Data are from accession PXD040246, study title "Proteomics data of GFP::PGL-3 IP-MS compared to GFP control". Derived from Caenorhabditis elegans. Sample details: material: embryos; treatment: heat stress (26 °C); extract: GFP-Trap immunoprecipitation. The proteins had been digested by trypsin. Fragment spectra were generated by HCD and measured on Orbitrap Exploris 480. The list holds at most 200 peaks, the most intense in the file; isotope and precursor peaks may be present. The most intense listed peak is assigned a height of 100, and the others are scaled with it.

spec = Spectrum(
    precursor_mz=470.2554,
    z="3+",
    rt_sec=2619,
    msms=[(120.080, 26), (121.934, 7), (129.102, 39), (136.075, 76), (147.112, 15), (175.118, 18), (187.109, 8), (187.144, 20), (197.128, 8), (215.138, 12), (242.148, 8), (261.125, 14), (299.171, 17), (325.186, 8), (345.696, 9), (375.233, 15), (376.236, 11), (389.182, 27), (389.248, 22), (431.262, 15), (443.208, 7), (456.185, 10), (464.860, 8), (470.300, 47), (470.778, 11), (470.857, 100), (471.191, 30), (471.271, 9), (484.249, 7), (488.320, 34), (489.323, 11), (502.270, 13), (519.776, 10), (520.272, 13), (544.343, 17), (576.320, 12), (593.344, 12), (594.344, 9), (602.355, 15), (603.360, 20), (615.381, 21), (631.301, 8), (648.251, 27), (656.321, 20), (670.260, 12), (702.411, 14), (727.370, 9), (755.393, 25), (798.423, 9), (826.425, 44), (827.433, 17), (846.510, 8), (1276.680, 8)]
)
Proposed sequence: LM[Oxidation]QIEYALNAVK
Reliability: confident
Calculated mass: 1407.7432 Da | Precursor mass error: +0.8 ppm | Explained intensity: 29% | Backbone bonds with an ion: 8 of 11 | Source protein: Proteasome subunit alpha type-2 (pas-2, Q27488) | Protein positions: 18-29 | Taxon: Caenorhabditis elegans | Order not shown by the fragments: L1-M2, N9-V11
Assignments: 147.112 = y1; 431.262 = y4; 544.343 = y5; 615.381 = y6; 261.125 = b2; 389.182 = b3; 502.270 = b4; 631.301 = b5; 129.102 = y1-H2O; 197.128 = b2-CH4SO; 325.186 = b3-CH4SO; 484.249 = b4-H2O; 299.171 = internal-ALN; 136.075 = Y immonium